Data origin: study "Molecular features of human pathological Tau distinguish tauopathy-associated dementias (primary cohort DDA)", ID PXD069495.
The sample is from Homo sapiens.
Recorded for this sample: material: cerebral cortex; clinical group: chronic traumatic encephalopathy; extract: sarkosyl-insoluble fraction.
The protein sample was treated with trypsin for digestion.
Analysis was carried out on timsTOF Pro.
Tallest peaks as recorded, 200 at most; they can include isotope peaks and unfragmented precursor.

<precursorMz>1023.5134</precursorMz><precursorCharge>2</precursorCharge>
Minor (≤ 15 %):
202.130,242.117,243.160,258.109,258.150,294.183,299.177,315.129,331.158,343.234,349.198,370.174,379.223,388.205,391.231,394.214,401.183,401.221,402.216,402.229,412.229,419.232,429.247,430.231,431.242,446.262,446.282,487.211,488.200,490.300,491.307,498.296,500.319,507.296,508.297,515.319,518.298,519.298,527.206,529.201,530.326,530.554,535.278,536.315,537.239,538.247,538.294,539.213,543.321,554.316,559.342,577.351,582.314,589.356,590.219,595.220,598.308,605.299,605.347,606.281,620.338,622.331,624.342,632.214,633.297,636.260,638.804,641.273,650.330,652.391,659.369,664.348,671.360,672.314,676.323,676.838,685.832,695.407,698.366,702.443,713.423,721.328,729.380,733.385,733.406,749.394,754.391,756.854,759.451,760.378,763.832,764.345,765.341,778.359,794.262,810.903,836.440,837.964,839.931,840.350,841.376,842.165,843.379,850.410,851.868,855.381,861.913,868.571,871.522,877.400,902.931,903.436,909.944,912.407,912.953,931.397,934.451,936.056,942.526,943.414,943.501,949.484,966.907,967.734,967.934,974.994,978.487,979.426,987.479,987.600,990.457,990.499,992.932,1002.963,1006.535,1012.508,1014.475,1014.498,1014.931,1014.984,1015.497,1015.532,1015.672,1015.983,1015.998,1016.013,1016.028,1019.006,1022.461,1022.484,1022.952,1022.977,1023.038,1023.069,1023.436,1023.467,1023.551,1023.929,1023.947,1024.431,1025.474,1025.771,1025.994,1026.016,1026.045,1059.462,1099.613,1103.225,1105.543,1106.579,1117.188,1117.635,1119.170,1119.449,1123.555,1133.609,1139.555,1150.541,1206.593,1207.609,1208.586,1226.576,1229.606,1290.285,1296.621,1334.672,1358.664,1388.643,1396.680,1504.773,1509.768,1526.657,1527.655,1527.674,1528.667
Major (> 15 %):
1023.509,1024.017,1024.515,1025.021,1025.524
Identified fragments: a3 258.150, b5 537.239, b5 13C 538.247, a6 622.331, b6-NH3 633.297, b6 650.330, y5 664.348, b7 749.394, b8 836.440, b10-H2O 990.499, parent-H2O 2+ 1014.498, parent 2+ 1023.509, b11 1139.555, b12-H2O 1208.586, b12 1226.576, y13 1396.680, y14 1509.768
Sequence: GDLNHLVSATMSGVTTC(pam)LR (confidence 0.50); alternatively none of these (confidence 0.50)